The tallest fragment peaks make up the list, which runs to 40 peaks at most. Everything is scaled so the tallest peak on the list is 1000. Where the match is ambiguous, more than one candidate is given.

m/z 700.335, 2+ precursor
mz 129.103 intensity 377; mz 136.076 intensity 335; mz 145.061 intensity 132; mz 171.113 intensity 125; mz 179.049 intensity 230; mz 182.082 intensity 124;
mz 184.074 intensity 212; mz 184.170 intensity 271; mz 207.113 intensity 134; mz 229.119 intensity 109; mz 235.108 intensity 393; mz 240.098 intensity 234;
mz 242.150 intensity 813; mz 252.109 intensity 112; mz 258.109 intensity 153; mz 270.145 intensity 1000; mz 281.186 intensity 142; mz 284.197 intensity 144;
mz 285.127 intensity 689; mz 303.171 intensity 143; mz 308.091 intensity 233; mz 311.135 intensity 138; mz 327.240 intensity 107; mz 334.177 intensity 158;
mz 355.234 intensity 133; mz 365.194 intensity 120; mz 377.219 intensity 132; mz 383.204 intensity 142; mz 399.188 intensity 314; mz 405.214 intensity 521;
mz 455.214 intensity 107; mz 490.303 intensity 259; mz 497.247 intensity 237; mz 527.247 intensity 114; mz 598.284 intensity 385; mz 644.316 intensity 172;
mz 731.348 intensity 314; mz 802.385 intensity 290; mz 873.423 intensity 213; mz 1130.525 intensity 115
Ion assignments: y3 +HLN 383.204 | y5 +GG 497.247 | y6 +F 644.316 | y7 +S 731.348 | y8 +A 802.385 | y9 +A 873.423 | y11 +EQ 1130.525 | b3 +[Acetyl]-AGV 270.145 | b4 +E 399.188 | b5 +Q 527.247 | b6 +A 598.284 | y2-NH3 229.119 | y3-H2O 365.194 | a3 242.150 | internal-SF-CO 207.113 | internal-SF 235.108 | internal-EQ-H2O 240.098 | internal-GGH 252.109 | internal-EQ 258.109
Rank 1: [Acetyl]-AGVEQAASFGGHLN (confidence 0.99)
Chemical formula: C60H90N18O21
Theoretical neutral mass: 1398.6528 Da
Share of listed intensity explained: 53%
Backbone bonds with an ion: 8 of 13
Protein's organism: Mus musculus
Order not shown by the fragments: A1-V3, H12-N14

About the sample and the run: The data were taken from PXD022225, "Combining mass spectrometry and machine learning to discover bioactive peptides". Taxonomy: Mus musculus. No protease was used to prepare these peptides. MS2 fragmentation method: HCD.